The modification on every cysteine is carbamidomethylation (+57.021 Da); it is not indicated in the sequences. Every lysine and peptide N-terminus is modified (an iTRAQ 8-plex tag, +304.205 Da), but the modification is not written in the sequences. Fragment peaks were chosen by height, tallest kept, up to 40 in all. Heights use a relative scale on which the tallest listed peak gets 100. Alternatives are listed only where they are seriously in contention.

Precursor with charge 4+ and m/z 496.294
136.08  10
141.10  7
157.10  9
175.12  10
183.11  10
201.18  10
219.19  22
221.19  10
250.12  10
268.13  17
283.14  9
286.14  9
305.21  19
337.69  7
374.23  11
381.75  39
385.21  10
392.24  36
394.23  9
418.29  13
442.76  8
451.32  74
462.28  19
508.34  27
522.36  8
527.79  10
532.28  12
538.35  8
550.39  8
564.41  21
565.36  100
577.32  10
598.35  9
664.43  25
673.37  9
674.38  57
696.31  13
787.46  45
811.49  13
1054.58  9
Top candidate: SPGQLPSTVFVGGK
Confidence: 0.99
Monoisotopic mass: 1981.1458 Da; Explained intensity: 63%; Cleavages seen: 8 of 13; Protein match: AAA+ ATPase domain-containing protein (PTTT1_LOCUS27488, A0A8J9T7K3); Protein positions: 92-105; Taxon: Phaeodactylum tricornutum; Observed mass: 1981.147 Da
Fragment annotation: 565.36 y3, 451.32 y1, 674.38 b4, 787.46 b5, 392.24 b1, 508.34 y2, 664.43 y4, 305.21 tag ion, 268.13 internal-PST-H2O, 811.49 y5, 532.28 internal-PSTVF, 385.21 internal-PSTV, 1054.58 b8-H2O, 283.14 internal-PGQ, 286.14 internal-PST, 157.10 internal-VG, 598.35 y9++

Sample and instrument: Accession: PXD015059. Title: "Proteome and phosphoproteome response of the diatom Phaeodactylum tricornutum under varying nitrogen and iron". The sample originates from Phaeodactylum tricornutum. Proteolysis: trypsin. These spectra were measured on LTQ Orbitrap Velos.